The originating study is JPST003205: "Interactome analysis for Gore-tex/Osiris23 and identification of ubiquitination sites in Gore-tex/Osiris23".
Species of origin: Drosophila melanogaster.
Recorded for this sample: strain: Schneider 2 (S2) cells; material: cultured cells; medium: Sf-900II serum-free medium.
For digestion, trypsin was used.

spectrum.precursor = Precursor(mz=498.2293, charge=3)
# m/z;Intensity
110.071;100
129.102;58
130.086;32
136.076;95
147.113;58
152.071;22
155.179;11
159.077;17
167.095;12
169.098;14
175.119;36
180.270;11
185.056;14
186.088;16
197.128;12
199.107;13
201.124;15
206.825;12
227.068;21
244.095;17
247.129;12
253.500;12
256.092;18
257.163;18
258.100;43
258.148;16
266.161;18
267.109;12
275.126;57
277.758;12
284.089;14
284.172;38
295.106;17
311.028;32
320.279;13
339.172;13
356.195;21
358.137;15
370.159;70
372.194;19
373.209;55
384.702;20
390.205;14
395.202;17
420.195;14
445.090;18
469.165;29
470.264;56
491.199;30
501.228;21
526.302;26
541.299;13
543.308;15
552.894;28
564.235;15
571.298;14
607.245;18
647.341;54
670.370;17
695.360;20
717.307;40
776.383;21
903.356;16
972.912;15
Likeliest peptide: KGDAETDEGSLNEK
Conf.: very high
Precursor mass error: -1.9 ppm
Matched intensity: 22%
Backbone bonds with an ion: 7 of 13
Observed mass: 1491.666 Da
Residues whose order the peaks leave open: K1-A4, T6-D7, S10-L11, N12-E13
Fragment annotation:
y1-H2O+	129.102
y1+	147.113
y6+	647.341
b7+	717.307
y1-NH3+	130.086
y7+	776.383
b5+	501.228
b4+	372.194
b9+	903.356
y2-H2O+	258.148
b2-NH3+	169.098
y3+	390.205